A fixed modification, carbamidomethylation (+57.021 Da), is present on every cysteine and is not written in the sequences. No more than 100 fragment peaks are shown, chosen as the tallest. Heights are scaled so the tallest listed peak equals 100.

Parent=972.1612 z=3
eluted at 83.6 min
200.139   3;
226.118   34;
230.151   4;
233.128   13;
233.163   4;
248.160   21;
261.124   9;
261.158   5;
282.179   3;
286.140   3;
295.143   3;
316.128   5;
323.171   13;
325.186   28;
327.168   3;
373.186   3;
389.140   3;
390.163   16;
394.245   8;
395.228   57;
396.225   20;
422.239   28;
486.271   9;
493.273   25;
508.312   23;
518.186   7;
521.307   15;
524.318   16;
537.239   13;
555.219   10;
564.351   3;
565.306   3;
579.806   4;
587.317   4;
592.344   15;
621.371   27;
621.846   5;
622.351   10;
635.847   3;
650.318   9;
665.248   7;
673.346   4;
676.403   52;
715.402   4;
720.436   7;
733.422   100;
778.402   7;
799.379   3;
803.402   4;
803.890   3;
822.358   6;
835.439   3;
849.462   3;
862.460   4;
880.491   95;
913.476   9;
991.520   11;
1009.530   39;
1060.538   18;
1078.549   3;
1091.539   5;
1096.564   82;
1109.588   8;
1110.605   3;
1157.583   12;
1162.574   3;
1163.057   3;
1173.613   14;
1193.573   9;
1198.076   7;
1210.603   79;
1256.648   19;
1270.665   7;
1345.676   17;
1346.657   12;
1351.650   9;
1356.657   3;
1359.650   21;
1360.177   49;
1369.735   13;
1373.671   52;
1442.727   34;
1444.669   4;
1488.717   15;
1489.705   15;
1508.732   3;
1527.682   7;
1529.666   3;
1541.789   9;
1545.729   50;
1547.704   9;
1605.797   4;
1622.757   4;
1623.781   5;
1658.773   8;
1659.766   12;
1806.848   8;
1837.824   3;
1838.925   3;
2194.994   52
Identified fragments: internal-AK 200.139; internal-PQ 226.118; y_2-H2O 230.151; internal-PY-CO 233.128; internal-FL-CO 233.163; y_2 248.160; internal-PY 261.124; internal-FL 261.158; internal-PAL 282.179; internal-LGD 286.140; internal-PPQ 323.171; internal-PQV 325.186; internal-FGPA 373.186; internal-PYE 390.163; a_4 394.245; y_3 395.228; internal-PQVA 396.225; b_4 422.239; internal-PPQVA 493.273; y_4 508.312; b_5 521.307; internal-PQVAK 524.318; a_6 564.351; b_6 592.344; internal-PPQVAK 621.371; internal-PYEFL 650.318; y_6 676.403; y_7-H2O 715.402; b_7 720.436; y_7 733.422; y_8 880.491; y_9-H2O 991.520; y_9 1009.530; y_10-H2O 1078.549; b_19++ 1091.539; y_10 1096.564; b_10 1109.588; y_11-NH3 1193.573; y_11 1210.603; b_11 1256.648; y_12-NH3 1356.657; y_24++ 1359.650; b_12 1369.735; y_12 1373.671; y_13 1488.717; y_14-H2O 1527.682; b_14 1541.789; y_14 1545.729; y_15 1658.773; y_15 isotope 1659.766; y_19 2194.994
ID: VPPQVAKPYEFLGDYNSEFGPALFTK
Probability: 0.99
Runners-up: nothing close
Modifications: none; Calculated monoisotopic mass: 2913.4589 Da; Mass error: +1.0 ppm; Share of listed intensity explained: 75%; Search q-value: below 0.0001; Protein: BRO1 domain-containing protein (SMACR_07501, A0A8S8ZFF9); Location: 341-366; Taxon: Sordaria macrospora; Observed mass: 2913.462 Da; Order not fixed by the main ion series: V1-P2, P3-Q4, P8-E10, P21-A22, T25-K26

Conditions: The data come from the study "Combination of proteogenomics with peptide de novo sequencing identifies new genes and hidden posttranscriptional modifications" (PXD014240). The sample analysed here came from Sordaria macrospora. Recorded for this sample: strain: R19027 (wild type); genotype: wild type; genome: PRJNA391581; material: mycelium; time: 7 days; medium: BMM liquid medium; method: trypsin digestion, pH 8. Digest: trypsin.